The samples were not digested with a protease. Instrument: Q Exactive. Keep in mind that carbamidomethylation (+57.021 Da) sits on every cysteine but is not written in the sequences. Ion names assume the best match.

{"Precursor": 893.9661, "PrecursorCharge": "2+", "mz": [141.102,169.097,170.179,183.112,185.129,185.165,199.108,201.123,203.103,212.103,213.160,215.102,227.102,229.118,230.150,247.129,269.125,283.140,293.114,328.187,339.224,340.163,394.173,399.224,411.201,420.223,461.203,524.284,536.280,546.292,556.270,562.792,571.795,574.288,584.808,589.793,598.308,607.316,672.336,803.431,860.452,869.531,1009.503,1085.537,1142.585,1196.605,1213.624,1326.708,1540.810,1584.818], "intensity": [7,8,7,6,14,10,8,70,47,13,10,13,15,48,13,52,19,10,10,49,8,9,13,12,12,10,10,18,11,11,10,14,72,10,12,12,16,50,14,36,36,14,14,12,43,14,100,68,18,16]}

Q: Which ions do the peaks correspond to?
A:
internal AL	185.129
internal LV-CO	185.165
internal TP	199.108
internal PN	212.103
internal LV	213.160
internal VD	215.102
internal PE	227.102
y2-H2O	229.118
b2	230.150
y2	247.129
internal GPN	269.125
internal PNA	283.140
internal LVD	328.187
internal GPNA	340.163
internal ALVD	399.224
internal PESF	461.203
b10^2	536.280
b11-H2O^2	562.792
b11^2	571.795
internal PESFL	574.288
b12-H2O^2	598.308
b12^2	607.316
b6-H2O	672.336
b7	803.431
b8	860.452
b11	1142.585
b12-NH3	1196.605
b12	1213.624
b13	1326.708
b15	1540.810

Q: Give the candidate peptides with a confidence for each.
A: KTPESFLGPNAALVDLD
Probability: 0.99
Close rivals: nothing close

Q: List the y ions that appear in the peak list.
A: y2.

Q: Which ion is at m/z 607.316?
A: The signal at m/z 607.316 corresponds to b12^2, namely the first 12 residues (KTPESFLGPNAA), charge 2+.

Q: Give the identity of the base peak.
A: The ion b12 accounts for m/z 1213.624: the first 12 residues (KTPESFLGPNAA), charge 1+.